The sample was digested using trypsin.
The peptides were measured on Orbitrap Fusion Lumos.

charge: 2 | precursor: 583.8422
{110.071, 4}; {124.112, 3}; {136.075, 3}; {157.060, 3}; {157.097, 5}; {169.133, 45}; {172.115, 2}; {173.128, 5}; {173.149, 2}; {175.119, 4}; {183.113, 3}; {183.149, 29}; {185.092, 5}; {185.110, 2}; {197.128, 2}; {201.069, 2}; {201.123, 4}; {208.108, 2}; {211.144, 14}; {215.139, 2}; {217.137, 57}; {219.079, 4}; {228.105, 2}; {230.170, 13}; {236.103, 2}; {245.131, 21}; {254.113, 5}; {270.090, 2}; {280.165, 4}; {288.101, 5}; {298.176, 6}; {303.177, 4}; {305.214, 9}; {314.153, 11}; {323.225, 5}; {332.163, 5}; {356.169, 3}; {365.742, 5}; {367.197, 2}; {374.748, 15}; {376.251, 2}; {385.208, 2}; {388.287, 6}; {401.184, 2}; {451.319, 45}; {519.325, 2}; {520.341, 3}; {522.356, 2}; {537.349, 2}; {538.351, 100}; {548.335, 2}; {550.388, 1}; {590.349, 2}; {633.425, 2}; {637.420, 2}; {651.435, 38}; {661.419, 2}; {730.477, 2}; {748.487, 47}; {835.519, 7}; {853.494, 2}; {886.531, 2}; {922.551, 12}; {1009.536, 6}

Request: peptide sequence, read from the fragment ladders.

The precursor m/z of 583.8422 at charge 2+ translates to a neutral mass of 1165.670 Da.

y ions in order from the C-terminus, measured from water plus a proton (19.018):
y1 451.319: +432.301 = K(+304.21)
y2 538.351: +87.032 = S
y3 651.435: +113.084 = L/I
y4 748.487: +97.052 = P
y5 835.519: +87.032 = S
y6 922.551: +87.032 = S
Intact peptide (MH+) less the final y ion: 244.13 = a gap that fits F + P, or L/I + M (order open)

The b series goes from the N-terminus, and its starting value is a proton (1.007):
b2 245.131: +244.124 = a gap that fits F + P, or L/I + M (order open)
b3 332.163: +87.032 = S

Reading, N- to C-terminus: [244.124 Da]SSPLSK[+304.2071] (unresolved stretches are given as masses). L stands for leucine or isoleucine, which have the same mass.

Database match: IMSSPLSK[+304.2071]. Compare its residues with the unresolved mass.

244.124: IM, 244.125 by calculation
The peptide's calculated mass is 1165.670 Da.

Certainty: confident
Labelled peaks:
mz,ion
538.351,y2
217.137,a2
748.487,y4
451.319,y1
651.435,y3
183.149,internal PL-CO
245.131,b2
374.748,y4^2
211.144,internal PL
922.551,y6
314.153,b3-H2O
305.214,intact tag
835.519,y5
298.176,internal SPL
365.742,y4-H2O^2
173.128,internal LS-CO
157.097,internal SP-CO
332.163,b3
185.092,internal SP
201.123,internal LS
280.165,internal SPL-H2O
219.079,internal MS
520.341,y2-H2O
183.113,internal LS-H2O
633.425,y3-H2O
201.069,internal MS-H2O
401.184,b4-H2O
730.477,y4-H2O
385.208,internal SSPL